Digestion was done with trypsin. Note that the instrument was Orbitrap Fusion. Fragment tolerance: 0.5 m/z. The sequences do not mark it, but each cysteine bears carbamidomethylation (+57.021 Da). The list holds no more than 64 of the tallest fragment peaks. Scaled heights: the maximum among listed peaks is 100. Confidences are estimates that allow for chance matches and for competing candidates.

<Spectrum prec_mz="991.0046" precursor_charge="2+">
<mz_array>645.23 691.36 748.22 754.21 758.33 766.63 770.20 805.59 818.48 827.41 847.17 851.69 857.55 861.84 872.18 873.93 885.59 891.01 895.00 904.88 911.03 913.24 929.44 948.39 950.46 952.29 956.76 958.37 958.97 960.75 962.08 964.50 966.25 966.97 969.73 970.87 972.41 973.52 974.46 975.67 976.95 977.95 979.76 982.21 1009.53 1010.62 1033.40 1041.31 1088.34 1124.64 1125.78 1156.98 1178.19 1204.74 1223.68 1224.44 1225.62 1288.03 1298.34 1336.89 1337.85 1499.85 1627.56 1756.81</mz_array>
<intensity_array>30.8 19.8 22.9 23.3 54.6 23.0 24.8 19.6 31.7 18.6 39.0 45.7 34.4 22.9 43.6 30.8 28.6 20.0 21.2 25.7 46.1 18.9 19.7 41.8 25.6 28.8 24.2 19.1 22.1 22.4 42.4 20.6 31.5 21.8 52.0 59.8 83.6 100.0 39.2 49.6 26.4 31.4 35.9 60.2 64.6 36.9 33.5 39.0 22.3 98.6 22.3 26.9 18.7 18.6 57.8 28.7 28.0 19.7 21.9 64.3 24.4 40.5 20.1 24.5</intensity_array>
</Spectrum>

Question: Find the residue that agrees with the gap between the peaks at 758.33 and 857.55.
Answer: A residue mass of 99.07, that of valine (V), matches the observed gap of 99.22.

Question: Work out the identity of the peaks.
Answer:
766.63,y6
1009.53,y9
1124.64,y10
1223.68,y11
1336.89,y12
1499.85,y13
1756.81,y15
645.23,b5
758.33,b6
857.55,b7
972.41,b8
805.59,y14-H2O(2+)
982.21,prec-H2O(2+)
1010.62,y9 iso1
1125.78,y10 iso1
1337.85,y12 iso1

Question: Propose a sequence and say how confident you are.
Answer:
* HSEQYLVDSGVTYTLIR - very high

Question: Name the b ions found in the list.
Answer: b5, b6, b7 and b8.

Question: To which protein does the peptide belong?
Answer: NAD(P)-binding domain-containing protein (KP509_09G003700, A0A8T2TXJ9), residues 159 to 175.

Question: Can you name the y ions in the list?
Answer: y6, y9, y10, y11, y12, y13 and y15.

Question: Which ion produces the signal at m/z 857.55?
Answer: mz=857.55; ion=b7; description=the first 7 residues (HSEQYLV), charge 1+